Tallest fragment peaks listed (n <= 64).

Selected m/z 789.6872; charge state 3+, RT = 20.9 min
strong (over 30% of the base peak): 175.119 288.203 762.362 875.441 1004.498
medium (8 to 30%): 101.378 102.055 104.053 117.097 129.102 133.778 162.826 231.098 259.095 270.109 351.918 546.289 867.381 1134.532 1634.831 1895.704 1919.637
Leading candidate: MNKTEDDELGTEELSEEELR
Conf.: 0.90
Mods: none
Error: -1.4 ppm
Cleavages seen: 6 of 19
Protein: DNA replication licensing factor mcm7-B (mcm7-b, Q7ZXB1)
Taxon: Xenopus laevis
Stretches of unproven order: M1-E12, S15-E16
Peak labels: 102.055 = E immonium, 104.053 = M immonium, 175.119 = y1, 231.098 = int TE, 259.095 = int EE, 288.203 = y2, 546.289 = y4, 762.362 = y6, 875.441 = y7, 1004.498 = y8

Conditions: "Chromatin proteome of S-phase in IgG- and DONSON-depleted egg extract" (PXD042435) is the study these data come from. Organism: Xenopus laevis. The sample: material: egg extract replicating chromatin; fraction: band 07. Enzyme used for proteolysis: trypsin. Note that the instrument was Orbitrap Fusion Lumos.